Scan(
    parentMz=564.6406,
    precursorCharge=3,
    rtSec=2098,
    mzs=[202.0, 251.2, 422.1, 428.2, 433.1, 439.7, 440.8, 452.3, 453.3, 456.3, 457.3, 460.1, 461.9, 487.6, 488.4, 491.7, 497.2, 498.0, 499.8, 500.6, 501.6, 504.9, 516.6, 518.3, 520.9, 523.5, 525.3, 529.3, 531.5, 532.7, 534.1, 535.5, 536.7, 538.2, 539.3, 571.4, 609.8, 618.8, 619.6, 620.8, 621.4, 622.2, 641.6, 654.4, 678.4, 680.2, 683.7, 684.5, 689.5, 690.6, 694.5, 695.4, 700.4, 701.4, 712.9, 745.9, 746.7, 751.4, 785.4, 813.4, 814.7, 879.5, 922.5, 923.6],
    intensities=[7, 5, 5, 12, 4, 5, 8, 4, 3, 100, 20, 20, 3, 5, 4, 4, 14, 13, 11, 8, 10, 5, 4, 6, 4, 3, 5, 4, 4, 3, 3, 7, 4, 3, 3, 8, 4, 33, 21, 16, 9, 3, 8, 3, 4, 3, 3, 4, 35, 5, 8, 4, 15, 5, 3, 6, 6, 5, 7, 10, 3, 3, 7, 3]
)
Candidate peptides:
#1 SNIHLQ(deam)GKLEDPAIR, highly likely
Mods: deamidation on Q6; Elemental formula: C73H122N22O24; Monoisotopic mass: 1690.9002 Da; Cleavages seen: 9 of 14; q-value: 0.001; From protein: Ryanodine receptor 2 (Ryr2, E9Q401); Order taken from the database: S1-N2, L5-Q6, P12-R15
Annotation: 456.3 [y(4)] | 571.4 [y(5)] | 700.4 [y(6)] | 813.4 [y(7)] | 499.8 [y(9)(2+)] | 689.5 [y(12)(2+)] | 460.1 [y(12)(3+)] | 202.0 [b(2)] | 452.3 [b(4)] | 694.5 [b(6)] | 751.4 [b(7)] | 879.5 [b(8)] | 497.2 [b(9)(2+)] | 618.8 [b(11)(2+)] | 457.3 [y(4) iso1] | 695.4 [b(6) iso1] | 701.4 [y(6) iso1]

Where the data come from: Taxon: Mus musculus. The proteins were cleaved with trypsin. Setup: LTQ Orbitrap Discovery, CID. Expect fragment mass errors of up to 0.5 m/z.